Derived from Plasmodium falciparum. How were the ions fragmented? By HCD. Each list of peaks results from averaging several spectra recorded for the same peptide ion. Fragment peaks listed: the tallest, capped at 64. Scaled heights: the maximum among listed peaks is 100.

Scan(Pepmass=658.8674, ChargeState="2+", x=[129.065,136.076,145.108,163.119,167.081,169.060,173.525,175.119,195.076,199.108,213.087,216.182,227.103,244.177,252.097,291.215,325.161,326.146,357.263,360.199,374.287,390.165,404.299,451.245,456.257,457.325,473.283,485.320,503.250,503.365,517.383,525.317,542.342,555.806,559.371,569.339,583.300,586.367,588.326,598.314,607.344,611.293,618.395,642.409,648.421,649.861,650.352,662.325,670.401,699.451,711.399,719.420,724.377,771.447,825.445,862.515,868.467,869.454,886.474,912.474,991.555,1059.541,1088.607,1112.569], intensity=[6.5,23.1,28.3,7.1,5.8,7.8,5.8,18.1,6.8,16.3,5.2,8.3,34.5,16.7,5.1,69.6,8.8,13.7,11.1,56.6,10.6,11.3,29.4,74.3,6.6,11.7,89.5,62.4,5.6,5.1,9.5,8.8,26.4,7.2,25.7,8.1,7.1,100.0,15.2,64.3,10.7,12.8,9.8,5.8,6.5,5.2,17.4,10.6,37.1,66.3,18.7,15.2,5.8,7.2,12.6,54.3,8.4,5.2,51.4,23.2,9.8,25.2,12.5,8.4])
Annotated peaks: whole tag 145.108, y1 291.215, y2 451.245, b4-18 588.326, y3 598.314, precursor-18^2+ 649.861, precursor-17^2+ 650.352, y4 711.399, b5 719.420, y5 825.445, y6 912.474, y7 1059.541
Peptide call: [iTRAQ4plex]-IFSNLFC[Carbamidomethyl]K[iTRAQ4plex]
Certainty: 99%
Not ruled out: none in contention
Modifications: an iTRAQ 4-plex tag on the N-terminus, carbamidomethylation on C7 and an iTRAQ 4-plex tag on K8
Formula: C56[13C]6H97N13[15N]2O14S
Monoisotopic mass: 1315.7202 Da
Share of listed intensity explained: 27%
Cleavages seen: 7 of 7